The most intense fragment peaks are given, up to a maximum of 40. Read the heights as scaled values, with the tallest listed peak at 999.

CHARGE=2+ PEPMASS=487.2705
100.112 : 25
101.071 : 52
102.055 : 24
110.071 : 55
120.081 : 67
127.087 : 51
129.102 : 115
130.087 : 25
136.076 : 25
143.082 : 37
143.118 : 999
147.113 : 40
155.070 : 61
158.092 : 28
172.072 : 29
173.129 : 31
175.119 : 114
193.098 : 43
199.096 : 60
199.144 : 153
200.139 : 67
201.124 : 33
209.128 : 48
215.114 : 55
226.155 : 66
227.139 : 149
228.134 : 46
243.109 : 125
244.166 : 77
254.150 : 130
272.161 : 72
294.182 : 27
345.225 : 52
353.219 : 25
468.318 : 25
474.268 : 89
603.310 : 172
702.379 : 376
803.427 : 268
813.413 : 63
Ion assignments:
ion	m/z
imm. E	102.06
a1	143.12
y1-NH3	158.09
int. TV-CO	173.13
y1	175.12
int. TV	201.12
a2	244.17
b2-H2O	254.15
b2	272.16
y3	345.23
b3-H2O	353.22
y4	474.27
y5	603.31
y6	702.38
y7	803.43
Best candidate: [Carbamidomethyl]-LTVEEAVR (probable)
PTMs: carbamidomethylation on the N-terminus | Theoretical neutral mass: 972.5240 Da | Share of listed intensity explained: 62% | Residues the ladder does not order: A6-V7

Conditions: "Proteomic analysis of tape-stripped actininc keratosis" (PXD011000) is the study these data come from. The analysed material came from Homo sapiens. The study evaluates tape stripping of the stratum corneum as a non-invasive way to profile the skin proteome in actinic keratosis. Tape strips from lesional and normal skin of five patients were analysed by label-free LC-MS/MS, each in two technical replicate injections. Sample details: material: skin stratum corneum (tape strip); clinical group: normal skin. Proteolysis: trypsin. Recorded with HCD fragmentation (instrument: Q Exactive).